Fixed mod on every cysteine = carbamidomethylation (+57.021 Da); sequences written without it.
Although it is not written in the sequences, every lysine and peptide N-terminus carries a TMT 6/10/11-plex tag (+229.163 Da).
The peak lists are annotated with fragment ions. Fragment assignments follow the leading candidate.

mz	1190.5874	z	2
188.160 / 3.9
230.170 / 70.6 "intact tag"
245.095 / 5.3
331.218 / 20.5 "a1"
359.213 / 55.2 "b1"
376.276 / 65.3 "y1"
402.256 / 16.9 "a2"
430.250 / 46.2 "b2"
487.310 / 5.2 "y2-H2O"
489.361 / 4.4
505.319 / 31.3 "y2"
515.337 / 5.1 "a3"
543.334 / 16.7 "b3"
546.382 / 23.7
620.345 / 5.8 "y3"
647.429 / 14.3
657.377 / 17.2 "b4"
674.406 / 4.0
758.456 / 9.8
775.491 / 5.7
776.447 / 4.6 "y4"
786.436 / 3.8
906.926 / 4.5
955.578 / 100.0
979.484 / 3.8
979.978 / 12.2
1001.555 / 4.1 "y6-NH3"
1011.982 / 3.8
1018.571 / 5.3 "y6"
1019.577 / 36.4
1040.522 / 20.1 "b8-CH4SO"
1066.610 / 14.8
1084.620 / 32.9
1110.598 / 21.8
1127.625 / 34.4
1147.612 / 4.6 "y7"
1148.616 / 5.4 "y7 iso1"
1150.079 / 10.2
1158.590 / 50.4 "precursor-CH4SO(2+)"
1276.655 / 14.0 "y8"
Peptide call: EAINQGM(ox)DEELERDEK, probability 99%
Mods: oxidation on M7 | Elemental formula: C92[13C]8H164N24[15N]2O38S | Calculated monoisotopic mass: 2379.1630 Da | Cleavages seen: 11 of 15 | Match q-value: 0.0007 | Precursor neutral mass: 2379.160 Da

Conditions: Taxonomy: Mus musculus. Proteolysis: trypsin. The measurements used Q Exactive as the mass spectrometer and HCD for fragmentation.